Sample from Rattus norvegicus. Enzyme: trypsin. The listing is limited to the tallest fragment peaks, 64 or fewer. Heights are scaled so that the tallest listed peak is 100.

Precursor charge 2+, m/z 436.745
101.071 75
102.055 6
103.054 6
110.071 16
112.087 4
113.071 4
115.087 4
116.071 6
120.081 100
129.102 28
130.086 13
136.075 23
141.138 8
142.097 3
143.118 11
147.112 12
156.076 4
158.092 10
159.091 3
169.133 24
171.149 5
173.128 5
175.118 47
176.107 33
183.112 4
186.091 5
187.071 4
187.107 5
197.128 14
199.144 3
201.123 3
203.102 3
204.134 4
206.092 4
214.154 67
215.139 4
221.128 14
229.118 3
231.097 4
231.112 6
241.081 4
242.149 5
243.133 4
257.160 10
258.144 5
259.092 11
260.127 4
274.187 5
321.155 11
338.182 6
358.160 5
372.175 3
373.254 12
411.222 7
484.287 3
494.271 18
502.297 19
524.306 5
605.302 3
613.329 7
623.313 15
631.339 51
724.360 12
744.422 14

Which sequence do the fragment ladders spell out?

Precursor: m/z 436.745; charge: 2+; neutral mass: 871.475 Da.

y ions in order from the C-terminus, measured from water plus a proton (19.018):
y1 175.118: +156.100 = R
y2 274.187: +99.069 = V
y3 373.254: +99.067 = V
y4 502.297: +129.043 = E
y5 631.339: +129.042 = E
y6 744.422: +113.083 = L/I
Step from the last y ion to MH+: 128.06 = A with the terminal +57.02

The peptide in the match is [Carbamidomethyl]-ALEEVVR, at 871.476 Da by calculation. Note that the steps do not separate L from I.

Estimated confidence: 85%
Annotation: a1 101.071 | immonium E 102.055 | immonium R-NH3 112.087 | y1-NH3 158.092 | y1 175.118 | a2 214.154 | b2 242.149 | y2-NH3 257.160 | y2 274.187 | EEV internal 358.160 | LEE internal 372.175 | y3 373.254 | y4-H2O 484.287 | y4 502.297 | y5-H2O 613.329 | y5 631.339 | y6 744.422